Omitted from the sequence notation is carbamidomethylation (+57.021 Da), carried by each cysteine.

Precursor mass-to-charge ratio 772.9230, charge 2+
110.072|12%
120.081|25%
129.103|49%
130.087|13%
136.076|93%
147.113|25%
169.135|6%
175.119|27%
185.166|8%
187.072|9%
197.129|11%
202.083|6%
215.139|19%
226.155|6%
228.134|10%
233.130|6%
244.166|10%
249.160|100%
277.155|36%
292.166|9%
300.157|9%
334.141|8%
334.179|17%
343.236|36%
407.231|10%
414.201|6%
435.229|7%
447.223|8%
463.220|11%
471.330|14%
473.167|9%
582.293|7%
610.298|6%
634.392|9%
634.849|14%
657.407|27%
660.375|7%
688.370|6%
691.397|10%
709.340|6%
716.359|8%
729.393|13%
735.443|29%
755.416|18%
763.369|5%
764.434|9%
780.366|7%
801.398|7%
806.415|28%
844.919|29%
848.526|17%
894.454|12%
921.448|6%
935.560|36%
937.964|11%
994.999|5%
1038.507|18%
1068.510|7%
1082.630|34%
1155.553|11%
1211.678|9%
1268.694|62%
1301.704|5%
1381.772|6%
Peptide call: YLGEFSITYKPVK
Reliability: 99%
PTMs: none; Precursor error: +1.8 ppm; Explained intensity: 68%; Cleavages seen: 11 of 12; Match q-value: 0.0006; Taxon: Homo sapiens; Precursor neutral mass: 1543.831 Da; Residues the ladder does not order: P11-V12
Interpreted peaks: a(2)+ = 249.16, immonium Y = 136.08, y(11)+ = 1268.69, y(1)-H2O+ = 129.10, y(3)+ = 343.24, y(8)+ = 935.56, b(2)+ = 277.16, y(9)+ = 1082.63, y(6)+ = 735.44, immonium F = 120.08, y(1)+ = 147.11, int IT = 215.14, b(3)+ = 334.18, y(7)+ = 848.53, y(4)+ = 471.33, y(11)++ = 634.85, y(1)-NH3+ = 130.09, b(4)+ = 463.22, int PV = 197.13, y(12)++ = 691.40, int YK = 292.17, int LGE = 300.16, y(10)+ = 1211.68, int GE = 187.07, y(5)+ = 634.39, int LGEF = 447.22, int GEF = 334.14, a(5)+ = 582.29, a(4)+ = 435.23, y(12)+ = 1381.77, b(5)+ = 610.30, int KP = 226.16, int PV-CO = 169.14

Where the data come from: Sample source (organism): Homo sapiens. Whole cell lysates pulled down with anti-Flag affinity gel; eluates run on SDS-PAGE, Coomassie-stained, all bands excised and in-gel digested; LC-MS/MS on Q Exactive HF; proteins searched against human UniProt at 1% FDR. Digestion protease: trypsin. The measurements used Q Exactive HF as the mass spectrometer and HCD for fragmentation.